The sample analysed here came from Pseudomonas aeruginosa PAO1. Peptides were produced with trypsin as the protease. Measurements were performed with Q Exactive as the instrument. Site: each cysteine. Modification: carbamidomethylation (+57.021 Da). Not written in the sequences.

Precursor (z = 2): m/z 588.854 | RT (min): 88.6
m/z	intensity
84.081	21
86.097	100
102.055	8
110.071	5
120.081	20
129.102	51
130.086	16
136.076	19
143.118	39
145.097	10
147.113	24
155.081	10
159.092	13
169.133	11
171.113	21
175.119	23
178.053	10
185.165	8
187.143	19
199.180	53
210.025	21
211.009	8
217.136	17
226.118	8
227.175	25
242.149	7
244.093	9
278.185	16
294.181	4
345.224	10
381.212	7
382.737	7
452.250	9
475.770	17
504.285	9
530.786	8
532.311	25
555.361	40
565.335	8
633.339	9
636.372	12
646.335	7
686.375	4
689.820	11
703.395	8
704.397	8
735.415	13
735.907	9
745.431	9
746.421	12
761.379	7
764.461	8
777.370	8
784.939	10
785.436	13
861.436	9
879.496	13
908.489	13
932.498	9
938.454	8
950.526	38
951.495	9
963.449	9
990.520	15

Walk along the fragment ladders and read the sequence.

The neutral mass of the precursor (m/z 588.854, 2+) is 1175.693 Da.

Series: y; read from: C-terminus; start: water plus a proton (19.018):
y1 147.113: +128.095 = K
y2 294.181: +147.068 = F
y3 381.212: +87.031 = S
y4 452.250: +71.038 = A
y5 565.335: +113.085 = L/I
y6 636.372: +71.037 = A
y7 764.461: +128.089 = K
y8 879.496: +115.035 = D
y9 950.526: +71.030 = A
What is left from the last y ion to MH+: 226.17 = maybe L/I + L/I

That gives <226.17>ADKALASFK; these steps do not settle the rest. L = Leu or Ile.

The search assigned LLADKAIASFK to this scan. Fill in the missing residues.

226.17: LL, 226.168 by calculation
Total: 1175.691 Da calculated, 1175.693 Da from the precursor.

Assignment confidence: 99%
Assignments: 147.113 (y1), 294.181 (y2), 381.212 (y3), 452.250 (y4), 565.335 (y5), 636.372 (y6), 764.461 (y7), 382.737 (y7²⁺), 879.496 (y8), 950.526 (y9), 475.770 (y9²⁺), 532.311 (y10²⁺), 227.175 (b2), 129.102 (y1-H2O), 130.086 (y1-NH3), 199.180 (a2), 84.081 (Imm-K-NH3), 86.097 (Imm-L/I), 120.081 (Imm-F)